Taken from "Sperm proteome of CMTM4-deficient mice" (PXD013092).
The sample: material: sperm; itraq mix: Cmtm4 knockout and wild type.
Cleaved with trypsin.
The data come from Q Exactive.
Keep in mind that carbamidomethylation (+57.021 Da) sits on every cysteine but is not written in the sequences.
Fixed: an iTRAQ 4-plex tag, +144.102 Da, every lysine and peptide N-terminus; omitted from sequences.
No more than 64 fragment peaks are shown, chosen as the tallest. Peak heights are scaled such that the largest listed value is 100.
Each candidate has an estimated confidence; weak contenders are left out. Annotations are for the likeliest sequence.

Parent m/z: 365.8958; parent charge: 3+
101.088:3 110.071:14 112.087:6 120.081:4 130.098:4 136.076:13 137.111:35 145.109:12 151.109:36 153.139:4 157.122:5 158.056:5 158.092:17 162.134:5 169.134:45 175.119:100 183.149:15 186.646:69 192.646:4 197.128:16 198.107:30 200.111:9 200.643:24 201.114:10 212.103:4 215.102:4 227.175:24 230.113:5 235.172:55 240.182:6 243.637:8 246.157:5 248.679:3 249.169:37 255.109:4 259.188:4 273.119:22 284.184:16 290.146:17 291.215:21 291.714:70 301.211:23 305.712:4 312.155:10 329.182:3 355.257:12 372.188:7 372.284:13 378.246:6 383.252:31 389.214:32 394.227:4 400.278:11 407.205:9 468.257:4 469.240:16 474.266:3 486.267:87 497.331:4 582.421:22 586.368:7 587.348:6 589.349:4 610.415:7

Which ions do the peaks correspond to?
175.119 -> y1 +R, 290.146 -> y2 +D, 389.214 -> y3 +V, 486.267 -> y4 +P, 243.637 -> y4++, 301.211 -> b1 +R, 151.109 -> b1++, 400.278 -> b2 +V, 200.643 -> b2++, 497.331 -> b3 +P, 249.169 -> b3++, 610.415 -> b4 +I, 305.712 -> b4++, 158.092 -> y1-NH3, 273.119 -> y2-NH3, 372.188 -> y3-NH3, 468.257 -> y4-H2O, 469.240 -> y4-NH3, 383.252 -> b2-NH3, 372.284 -> a2, 582.421 -> a4, 169.134 -> internal VP-CO, 197.128 -> internal VP, 215.102 -> internal VD, 312.155 -> internal PVD, 112.087 -> R-NH3 immonium, 145.109 -> whole tag

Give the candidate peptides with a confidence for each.
1) RVPIPVDR (99%)

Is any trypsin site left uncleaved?
Missed sites: 1, after R1.

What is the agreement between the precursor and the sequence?
Expected m/z 365.8967; deviation -2.4 ppm.

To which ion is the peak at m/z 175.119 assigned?
That's y1 at m/z 175.119, in other words the last residue (R), charge 1+.

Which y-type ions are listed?
y1, y2, y3 and y4.